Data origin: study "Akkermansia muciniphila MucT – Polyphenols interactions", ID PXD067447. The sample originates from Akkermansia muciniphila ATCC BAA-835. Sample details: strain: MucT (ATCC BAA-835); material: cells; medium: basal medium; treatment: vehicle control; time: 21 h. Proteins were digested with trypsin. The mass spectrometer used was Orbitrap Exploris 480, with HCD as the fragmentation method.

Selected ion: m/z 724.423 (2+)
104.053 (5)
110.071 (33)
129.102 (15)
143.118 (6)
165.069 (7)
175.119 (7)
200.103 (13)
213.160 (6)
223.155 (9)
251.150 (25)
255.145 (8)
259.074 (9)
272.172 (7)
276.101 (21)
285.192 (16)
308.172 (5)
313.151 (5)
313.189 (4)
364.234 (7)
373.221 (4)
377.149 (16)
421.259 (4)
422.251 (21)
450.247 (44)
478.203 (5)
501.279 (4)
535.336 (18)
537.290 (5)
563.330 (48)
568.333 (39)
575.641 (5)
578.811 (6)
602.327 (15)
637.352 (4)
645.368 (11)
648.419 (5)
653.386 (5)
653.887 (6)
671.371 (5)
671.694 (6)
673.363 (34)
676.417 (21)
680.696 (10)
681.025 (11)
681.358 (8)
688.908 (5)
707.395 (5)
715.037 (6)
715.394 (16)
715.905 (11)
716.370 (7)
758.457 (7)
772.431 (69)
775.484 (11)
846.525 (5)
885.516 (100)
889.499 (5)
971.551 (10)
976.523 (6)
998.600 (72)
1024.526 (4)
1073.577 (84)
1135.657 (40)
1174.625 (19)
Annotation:
immonium H: 110.071
y_1: 175.119
b_3: 200.103
internal-IV: 213.160
internal-IH-CO: 223.155
internal-IH: 251.150
y_2-NH3: 255.145
y_2: 272.172
a_4: 285.192
internal-GIH: 308.172
b_4: 313.189
internal-IHL: 364.234
y_3: 373.221
internal-GIHL: 421.259
a_5: 422.251
b_5: 450.247
y_4: 501.279
a_6: 535.336
b_6: 563.330
y_10++: 568.333
y_5: 602.327
a_7: 648.419
y_12++: 653.386
y_12++ iso1: 653.887
y_6: 673.363
b_7: 676.417
y_13++: 688.908
p-NH3++: 715.905
y_7: 772.431
b_8: 775.484
b_9: 846.525
y_8: 885.516
y_9: 998.600
y_10: 1135.657
Interpretation: AAGIHLIVATQTPR
Estimated confidence: firm
Runners-up: nothing close
Modified residues: none
Theoretical neutral mass: 1446.8307 Da
Matched intensity: 69%
Bond coverage: 13 of 13
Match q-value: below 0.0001
Organism: Akkermansia muciniphila
Measured neutral mass: 1446.831 Da
Order not shown by the fragments: none